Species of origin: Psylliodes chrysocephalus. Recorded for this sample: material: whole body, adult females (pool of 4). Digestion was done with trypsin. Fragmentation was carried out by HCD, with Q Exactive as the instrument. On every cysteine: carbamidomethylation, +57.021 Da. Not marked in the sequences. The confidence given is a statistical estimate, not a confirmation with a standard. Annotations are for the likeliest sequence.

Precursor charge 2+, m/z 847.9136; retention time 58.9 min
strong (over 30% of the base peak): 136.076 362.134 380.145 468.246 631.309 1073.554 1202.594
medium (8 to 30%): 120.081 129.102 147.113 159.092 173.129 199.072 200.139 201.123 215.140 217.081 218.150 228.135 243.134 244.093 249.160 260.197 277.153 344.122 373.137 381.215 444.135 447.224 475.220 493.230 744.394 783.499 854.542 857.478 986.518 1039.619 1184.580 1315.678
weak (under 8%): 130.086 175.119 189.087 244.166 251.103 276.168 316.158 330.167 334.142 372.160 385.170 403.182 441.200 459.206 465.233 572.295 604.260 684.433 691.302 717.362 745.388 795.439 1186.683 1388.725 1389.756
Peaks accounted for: y(1)+ +K = 147.113, y(2)+ +A = 218.150, y(3)+ +Y = 381.215, y(4)+ +S = 468.246, y(5)+ +Y = 631.309, y(6)+ +I = 744.394, y(7)+ +L = 857.478, y(8)+ +E = 986.518, y(9)+ +S = 1073.554, y(10)+ +E = 1202.594, y(11)+ +I = 1315.678, b(2)+ +ES = 217.081, b(3)+ +Y = 380.145, b(4)+ +I = 493.230, y(1)-H2O+ = 129.102, y(1)-NH3+ = 130.086, y(2)-H2O+ = 200.139, y(2)-NH3+ = 201.123, y(10)-H2O+ = 1184.580, b(2)-H2O+ = 199.072, b(3)-H2O+ = 362.134, b(4)-H2O+ = 475.220, b(5)-H2O+ = 604.260, a(2)+ = 189.087, a(4)+ = 465.233, internal IE-CO = 215.140, internal IE = 243.134, internal YI-CO = 249.160, internal SY = 251.103, internal YI = 277.153, internal IES = 330.167, internal IESE = 459.206, Imm-Y = 136.076
Possible peptides:
1) ESYIESELIYSYAK	very strong, 99%
Mods: none
Elemental formula: C78H115N15O27
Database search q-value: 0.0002
Protein: Clathrin heavy chain (PSYICH_LOCUS11920, A0A9P0GDL2)
Neutral mass: 1693.813 Da
Order not fixed by the main ion series: E1-S2